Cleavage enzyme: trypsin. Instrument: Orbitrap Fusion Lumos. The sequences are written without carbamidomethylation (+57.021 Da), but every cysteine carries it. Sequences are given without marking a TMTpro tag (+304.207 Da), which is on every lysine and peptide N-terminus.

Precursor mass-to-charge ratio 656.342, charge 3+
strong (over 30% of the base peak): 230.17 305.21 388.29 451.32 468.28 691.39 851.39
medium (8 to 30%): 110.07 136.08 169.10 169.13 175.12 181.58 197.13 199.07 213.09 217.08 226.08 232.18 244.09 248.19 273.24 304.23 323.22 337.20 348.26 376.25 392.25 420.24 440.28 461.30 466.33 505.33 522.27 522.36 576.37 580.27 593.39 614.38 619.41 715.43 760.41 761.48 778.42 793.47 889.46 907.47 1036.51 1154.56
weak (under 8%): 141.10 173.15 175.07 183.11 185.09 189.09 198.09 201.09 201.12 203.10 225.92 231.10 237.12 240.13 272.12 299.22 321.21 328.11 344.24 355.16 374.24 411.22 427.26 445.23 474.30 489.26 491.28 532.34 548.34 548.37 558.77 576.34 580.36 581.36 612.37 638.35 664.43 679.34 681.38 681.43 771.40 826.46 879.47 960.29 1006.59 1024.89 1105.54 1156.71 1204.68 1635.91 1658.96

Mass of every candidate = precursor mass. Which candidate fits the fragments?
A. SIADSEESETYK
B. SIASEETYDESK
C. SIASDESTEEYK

A: SIADSEESETYK. b and y ions that find a matching peak: 10 for A, 4 for B and 7 for C.

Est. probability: 99%
Interpreted peaks: y1 (451.32), y2 (614.38), y3 (715.43), b1 (392.25), b2 (505.33), b3 (576.37), b4 (691.39), b5 (778.42), b6 (907.47), b7 (1036.51), y4-H2O (826.46), y6-NH3++ (522.27), b5-H2O (760.41), b6-H2O (889.46), b8-H2O (1105.54), a3 (548.37), a6 (879.47), imm Y (136.08), cleaved tag (305.21)